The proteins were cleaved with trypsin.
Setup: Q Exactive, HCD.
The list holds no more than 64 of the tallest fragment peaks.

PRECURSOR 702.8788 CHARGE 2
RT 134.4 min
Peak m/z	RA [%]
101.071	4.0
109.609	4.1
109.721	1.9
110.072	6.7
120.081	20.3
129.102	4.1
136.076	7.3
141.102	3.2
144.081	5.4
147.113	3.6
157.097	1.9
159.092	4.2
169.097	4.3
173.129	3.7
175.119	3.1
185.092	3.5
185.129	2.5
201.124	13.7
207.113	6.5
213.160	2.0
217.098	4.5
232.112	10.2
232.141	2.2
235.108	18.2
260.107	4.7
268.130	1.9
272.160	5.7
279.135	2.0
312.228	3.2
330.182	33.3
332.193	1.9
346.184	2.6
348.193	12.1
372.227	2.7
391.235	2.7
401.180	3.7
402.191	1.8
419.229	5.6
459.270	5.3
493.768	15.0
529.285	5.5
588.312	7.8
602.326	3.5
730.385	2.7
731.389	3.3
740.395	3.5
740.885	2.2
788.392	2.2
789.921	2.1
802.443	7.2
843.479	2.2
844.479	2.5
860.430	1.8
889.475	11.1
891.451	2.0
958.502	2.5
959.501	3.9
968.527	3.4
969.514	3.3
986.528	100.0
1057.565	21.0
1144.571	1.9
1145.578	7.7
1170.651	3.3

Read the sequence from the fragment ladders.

For the precursor at m/z 702.8788 in charge state 2+, the neutral mass is 1403.743 Da.

y series, read from the C-terminus, starting from water plus a proton (19.018):
y1 175.119: +156.101 = R
y2 232.141: +57.022 = G
y3 346.184: +114.043 = N
y4 459.270: +113.086 = L/I
y5 588.312: +129.042 = E
y7 802.443: +214.131 = perhaps L/I + T (order unknown)
y8 889.475: +87.032 = S
y9 986.528: +97.053 = P
y10 1057.565: +71.037 = A
y11 1170.651: +113.086 = L/I
From: last y ion; to: whole peptide (MH+); difference: 234.10 = perhaps A + Y, or F + S, or H + P (order unknown)

The b ladder begins at 1.007 (a proton) and is read from the N-terminus:
b2 235.108: +234.101 = perhaps A + Y, or F + S, or H + P (order unknown)
b3 348.193: +113.085 = L/I
b4 419.229: +71.036 = A

Result: <234.101>LAPS<214.131>ELNGR, incomplete where a mass is shown. L stands for leucine or isoleucine, which have the same mass.

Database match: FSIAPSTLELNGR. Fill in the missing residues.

Gap 234.101 -> FS (234.100)
Gap 214.131 -> TL (214.132)
Calculated mass 1403.741 Da; observed 1403.743 Da.

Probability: 0.99
Assigned peaks: 175.119 y1, 232.141 y2, 346.184 y3, 459.270 y4, 588.312 y5, 802.443 y7, 889.475 y8, 986.528 y9, 493.768 y9^2+, 1057.565 y10, 529.285 y10^2+, 1170.651 y11, 235.108 b2, 348.193 b3, 419.229 b4, 217.098 b2-18, 330.182 b3-18, 207.113 a2, 391.235 a4, 141.102 int AP-28, 157.097 int PS-28, 169.097 int AP, 173.129 int SI-28, 185.092 int PS, 185.129 int IA, 201.124 int SI, 272.160 int SIA, 120.081 imm(F)